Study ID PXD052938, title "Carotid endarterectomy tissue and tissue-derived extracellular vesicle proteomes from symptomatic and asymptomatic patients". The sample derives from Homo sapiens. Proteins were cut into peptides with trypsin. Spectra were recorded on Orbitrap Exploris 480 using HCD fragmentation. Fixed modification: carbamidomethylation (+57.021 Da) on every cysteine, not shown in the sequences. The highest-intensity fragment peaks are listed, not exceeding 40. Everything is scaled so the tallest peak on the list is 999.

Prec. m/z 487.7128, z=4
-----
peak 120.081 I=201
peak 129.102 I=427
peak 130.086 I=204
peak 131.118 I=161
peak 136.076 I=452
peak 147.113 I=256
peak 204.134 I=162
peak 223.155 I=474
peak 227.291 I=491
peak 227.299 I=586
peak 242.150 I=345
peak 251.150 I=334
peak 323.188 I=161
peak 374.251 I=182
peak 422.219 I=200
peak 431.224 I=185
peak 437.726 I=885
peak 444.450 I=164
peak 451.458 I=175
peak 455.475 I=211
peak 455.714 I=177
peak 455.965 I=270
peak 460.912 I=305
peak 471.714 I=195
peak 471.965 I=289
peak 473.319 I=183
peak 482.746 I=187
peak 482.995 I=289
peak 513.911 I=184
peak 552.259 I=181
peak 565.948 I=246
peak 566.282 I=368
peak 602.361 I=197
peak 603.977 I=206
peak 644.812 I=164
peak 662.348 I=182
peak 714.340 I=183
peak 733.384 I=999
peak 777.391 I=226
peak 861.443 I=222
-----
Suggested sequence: M(ox)M(ox)NGGHYTYSENRVEK
P(correct): 90%
Mods: oxidation on M1 and oxidation on M2; Calculated mass: 1946.8251 Da; Mass error: -1.5 ppm; Share of listed intensity explained: 26%; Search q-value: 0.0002; Protein's organism: Homo sapiens; Residues whose order the peaks leave open: M1-N3, G4-H6, Y7-Y9, S10-E11, N12-E15
Peak assignments:
-----
peak 120.081 I=201 "n/a"
peak 129.102 I=427 "y1-H2O"
peak 130.086 I=204 "y1-NH3"
peak 131.118 I=161 "n/a"
peak 136.076 I=452 "imm(Y)"
peak 147.113 I=256 "y1"
peak 204.134 I=162 "n/a"
peak 223.155 I=474 "n/a"
peak 227.291 I=491 "n/a"
peak 227.299 I=586 "n/a"
peak 242.150 I=345 "n/a"
peak 251.150 I=334 "n/a"
peak 323.188 I=161 "y5++"
peak 374.251 I=182 "n/a"
peak 422.219 I=200 "y7-H2O++"
peak 431.224 I=185 "y7++"
peak 437.726 I=885 "n/a"
peak 444.450 I=164 "n/a"
peak 451.458 I=175 "n/a"
peak 455.475 I=211 "n/a"
peak 455.714 I=177 "n/a"
peak 455.965 I=270 "n/a"
peak 460.912 I=305 "n/a"
peak 471.714 I=195 "p-CH4SO++++"
peak 471.965 I=289 "p-CH4SO++++ M+1"
peak 473.319 I=183 "n/a"
peak 482.746 I=187 "n/a"
peak 482.995 I=289 "n/a"
peak 513.911 I=184 "y13+++"
peak 552.259 I=181 "n/a"
peak 565.948 I=246 "n/a"
peak 566.282 I=368 "n/a"
peak 602.361 I=197 "n/a"
peak 603.977 I=206 "n/a"
peak 644.812 I=164 "y10++"
peak 662.348 I=182 "n/a"
peak 714.340 I=183 "n/a"
peak 733.384 I=999 "n/a"
peak 777.391 I=226 "n/a"
peak 861.443 I=222 "y7"
-----